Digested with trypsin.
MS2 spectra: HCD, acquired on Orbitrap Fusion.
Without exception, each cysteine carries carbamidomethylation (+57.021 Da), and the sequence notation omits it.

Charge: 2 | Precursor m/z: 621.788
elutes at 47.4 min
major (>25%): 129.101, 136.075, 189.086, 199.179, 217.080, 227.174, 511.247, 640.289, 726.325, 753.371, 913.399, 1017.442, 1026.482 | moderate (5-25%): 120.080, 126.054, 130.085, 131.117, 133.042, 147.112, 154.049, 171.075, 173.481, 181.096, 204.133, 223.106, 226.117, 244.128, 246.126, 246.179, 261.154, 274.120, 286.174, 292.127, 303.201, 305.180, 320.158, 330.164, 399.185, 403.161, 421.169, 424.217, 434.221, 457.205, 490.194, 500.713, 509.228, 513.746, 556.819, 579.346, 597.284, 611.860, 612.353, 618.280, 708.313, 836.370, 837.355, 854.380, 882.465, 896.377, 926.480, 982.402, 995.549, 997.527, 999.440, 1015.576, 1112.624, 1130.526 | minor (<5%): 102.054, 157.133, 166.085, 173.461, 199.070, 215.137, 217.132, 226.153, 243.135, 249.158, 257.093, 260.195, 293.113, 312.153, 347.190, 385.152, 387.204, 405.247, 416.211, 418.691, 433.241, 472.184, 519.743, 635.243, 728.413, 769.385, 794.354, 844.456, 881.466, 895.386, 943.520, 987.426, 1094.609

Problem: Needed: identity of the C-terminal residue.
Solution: K, lysine.

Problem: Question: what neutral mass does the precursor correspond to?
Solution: 1241.561 Da, from (m/z − 1.00728) × 2.

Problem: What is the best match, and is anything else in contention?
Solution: SELCLESYNK 99%

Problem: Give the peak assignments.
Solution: 147.112 = y1, 261.154 = y2, 424.217 = y3, 511.247 = y4, 640.289 = y5, 753.371 = y6, 913.399 = y7, 457.205 = y7(2+), 1026.482 = y8, 513.746 = y8(2+), 217.080 = b2, 330.164 = b3, 490.194 = b4, 982.402 = b8, 129.101 = y1-H2O, 130.085 = y1-NH3, 244.128 = y2-NH3, 895.386 = y7-H2O, 896.377 = y7-NH3, 199.070 = b2-H2O, 312.153 = b3-H2O, 472.184 = b4-H2O, 189.086 = a2, 246.126 = internal LC-CO, 274.120 = internal LC, 385.152 = internal ELC-H2O, 387.204 = internal LCL, 403.161 = internal ELC, 102.054 = immonium E, 133.042 = immonium C(cam), 136.075 = immonium Y
Apparently also in the isolation window: LIYQEYETGK, 2+, precursor 622.32. Ions: 204.133 = y2, 227.174 = b2, 305.180 = y3, 434.221 = y4, 597.284 = y5, 726.325 = y6, 854.380 = y7, 1017.442 = y8, 1130.526 = y9